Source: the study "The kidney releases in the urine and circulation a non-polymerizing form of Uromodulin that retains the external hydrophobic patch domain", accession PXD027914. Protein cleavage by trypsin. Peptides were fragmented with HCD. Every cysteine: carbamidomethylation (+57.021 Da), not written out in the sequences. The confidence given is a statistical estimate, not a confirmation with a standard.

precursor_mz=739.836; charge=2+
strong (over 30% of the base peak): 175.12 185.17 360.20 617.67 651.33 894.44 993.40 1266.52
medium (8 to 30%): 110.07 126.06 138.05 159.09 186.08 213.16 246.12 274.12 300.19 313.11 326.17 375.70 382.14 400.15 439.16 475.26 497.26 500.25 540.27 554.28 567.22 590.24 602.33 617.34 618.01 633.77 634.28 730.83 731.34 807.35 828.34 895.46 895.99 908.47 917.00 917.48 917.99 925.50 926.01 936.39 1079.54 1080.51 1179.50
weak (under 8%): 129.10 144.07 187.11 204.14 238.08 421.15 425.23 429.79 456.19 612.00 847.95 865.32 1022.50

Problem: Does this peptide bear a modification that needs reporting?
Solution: No reportable modification.

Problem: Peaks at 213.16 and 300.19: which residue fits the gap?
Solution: Delta = 87.03; match: serine (S) (residue mass 87.03).

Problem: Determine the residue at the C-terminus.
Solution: Lysine (K)

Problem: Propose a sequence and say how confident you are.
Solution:
1) IVSWGEGCDRDGK, very high

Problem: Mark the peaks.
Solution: y2 = 204.14 | y4 = 475.26 | y7 = 807.35 | y8 = 936.39 | y9 = 993.40 | y10 = 1179.50 | y10²⁺ = 590.24 | y11 = 1266.52 | y11²⁺ = 633.77 | b2 = 213.16 | b3 = 300.19 | y1-H2O = 129.10 | y2-NH3 = 187.11 | a2 = 185.17 | p-H2O²⁺ = 730.83 | p-NH3²⁺ = 731.34 | Imm-W = 159.09

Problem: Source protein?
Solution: Prothrombin (F2, P00734), residues 587 to 599; the same sequence is also encoded elsewhere (other genes: 1).

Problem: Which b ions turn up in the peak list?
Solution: b2 and b3.